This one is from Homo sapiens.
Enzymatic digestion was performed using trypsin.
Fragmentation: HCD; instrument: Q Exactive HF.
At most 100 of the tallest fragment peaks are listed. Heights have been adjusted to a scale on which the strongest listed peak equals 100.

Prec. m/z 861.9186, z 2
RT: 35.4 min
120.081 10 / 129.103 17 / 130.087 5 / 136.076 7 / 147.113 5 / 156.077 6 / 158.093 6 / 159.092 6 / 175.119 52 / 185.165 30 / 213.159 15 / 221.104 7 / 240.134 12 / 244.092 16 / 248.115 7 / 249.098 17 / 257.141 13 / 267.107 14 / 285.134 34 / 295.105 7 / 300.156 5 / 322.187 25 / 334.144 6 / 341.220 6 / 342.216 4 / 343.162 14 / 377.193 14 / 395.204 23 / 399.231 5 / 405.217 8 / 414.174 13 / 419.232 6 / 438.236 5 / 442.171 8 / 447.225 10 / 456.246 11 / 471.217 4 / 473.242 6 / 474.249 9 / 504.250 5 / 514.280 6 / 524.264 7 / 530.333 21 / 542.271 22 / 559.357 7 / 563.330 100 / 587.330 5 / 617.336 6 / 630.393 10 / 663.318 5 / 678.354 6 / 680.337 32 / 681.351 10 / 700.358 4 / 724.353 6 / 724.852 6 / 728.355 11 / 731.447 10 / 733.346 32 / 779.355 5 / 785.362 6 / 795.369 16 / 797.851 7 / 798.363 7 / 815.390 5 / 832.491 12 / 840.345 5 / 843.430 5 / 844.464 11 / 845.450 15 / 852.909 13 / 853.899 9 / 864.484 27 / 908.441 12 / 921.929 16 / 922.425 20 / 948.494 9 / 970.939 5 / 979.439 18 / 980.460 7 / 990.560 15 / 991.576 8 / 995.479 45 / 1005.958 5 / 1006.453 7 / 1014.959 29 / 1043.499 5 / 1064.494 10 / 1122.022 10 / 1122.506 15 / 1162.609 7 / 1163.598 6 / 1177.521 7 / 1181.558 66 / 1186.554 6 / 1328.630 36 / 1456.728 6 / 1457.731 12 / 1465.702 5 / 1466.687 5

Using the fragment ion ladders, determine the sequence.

The 2+ precursor ion, m/z 861.9186, has neutral mass 1721.823 Da.

Beginning at water plus a proton (19.018), read the y ions from the C-terminus:
y1 175.119: +156.101 = R
y2 322.187: +147.068 = F
y? 680.337: +358.150 = a gap of unknown composition
y? 795.369: +115.032 = D
y? 908.441: +113.072 = L/I
y? 995.479: +87.038 = S
y? 1181.558: +186.079 = W
y? 1328.630: +147.072 = F
y? 1465.702: +137.072 = H
From the final y ion to the full peptide (MH+): 257.13 = possibly A + W, or E + K

b ladder from the N-terminus, baseline proton = 1.007:
b? 395.204: +394.197 = a gap of unknown composition
b? 542.271: +147.067 = F
b? 728.355: +186.084 = W
b? 815.390: +87.035 = S
b? 1043.499: +228.109 = possibly D + L/I, or E + V, or M + P

That gives [257.13]HFWSLD[358.150]FR; these steps do not settle the rest. L is written for L/I.

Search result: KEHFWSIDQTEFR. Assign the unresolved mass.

Gap 257.13 -> KE (257.138)
Gap 358.150 -> QTE (358.149)
The peptide's calculated mass is 1721.816 Da.

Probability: 0.99
Fragment matches:
Imm-F: 120.081
y1-NH3+: 158.093
Imm-W: 159.092
y1+: 175.119
b2-H2O+: 240.134
y2+: 322.187
b3-H2O+: 377.193
b3+: 395.204
internal HFW: 471.217
a4+: 514.280
b4-H2O+: 524.264
b4+: 542.271
y5-NH3+: 663.318
y5+: 680.337
a5+: 700.358
y11-H2O++: 724.353
y11-H2O++ iso1: 724.852
b5+: 728.355
y11++: 733.346
y6+: 795.369
b6-NH3+: 798.363
b6+: 815.390
parent-H2O++: 852.909
y7+: 908.441
y8+: 995.479
b8+: 1043.499
y9+: 1181.558
y10+: 1328.630
y11+: 1465.702